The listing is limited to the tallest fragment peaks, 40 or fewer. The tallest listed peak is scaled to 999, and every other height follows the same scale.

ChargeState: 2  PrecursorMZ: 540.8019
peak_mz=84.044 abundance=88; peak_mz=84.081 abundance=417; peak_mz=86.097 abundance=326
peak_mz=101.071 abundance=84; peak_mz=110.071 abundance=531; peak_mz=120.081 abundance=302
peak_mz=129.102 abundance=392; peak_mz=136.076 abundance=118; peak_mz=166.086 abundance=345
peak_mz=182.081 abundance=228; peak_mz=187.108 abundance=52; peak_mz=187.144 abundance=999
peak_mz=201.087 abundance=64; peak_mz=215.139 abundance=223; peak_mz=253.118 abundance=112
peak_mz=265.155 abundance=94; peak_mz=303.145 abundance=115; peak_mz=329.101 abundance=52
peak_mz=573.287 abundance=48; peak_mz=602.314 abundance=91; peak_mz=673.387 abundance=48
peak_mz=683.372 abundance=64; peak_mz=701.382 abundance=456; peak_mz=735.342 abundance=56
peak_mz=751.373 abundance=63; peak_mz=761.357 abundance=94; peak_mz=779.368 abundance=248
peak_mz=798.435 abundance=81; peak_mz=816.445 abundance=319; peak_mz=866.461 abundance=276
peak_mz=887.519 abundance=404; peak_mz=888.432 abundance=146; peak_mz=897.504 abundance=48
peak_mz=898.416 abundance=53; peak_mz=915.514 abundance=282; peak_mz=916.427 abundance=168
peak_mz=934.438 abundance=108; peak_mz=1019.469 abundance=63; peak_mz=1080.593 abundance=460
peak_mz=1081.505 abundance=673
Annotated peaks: 166.086: y1, 265.155: y2, 866.461: y7, 215.139: b2, 816.445: b7, 915.514: b8, 798.435: b7-H2O, 897.504: b8-H2O, 187.144: a2, 887.519: a8, 1080.593: precursor, 84.044: imm. E-H2O, 84.081: imm. K-NH3, 86.097: imm. L/I, 120.081: imm. F
Ranking:
1. TIKKETDVF: toss-up
2. TLTKDEKVF: toss-up
Observed mass: 1079.589 Da

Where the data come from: The study covers Homo sapiens and Human immunodeficiency virus 1. Sample conditions: strain: CD4.221-C*12:02; material: B lymphoblastoid cells; treatment: HIV-1 NL4-3 PolV472A infection; genotype: virus Pol V472A mutant; time: 3 days post infection; extract: HLA class I peptides (W6/32 immunoprecipitation); fraction: odd fraction pool. Digestion: none; peptides measured without protease treatment. Source instrument: Q Exactive HF.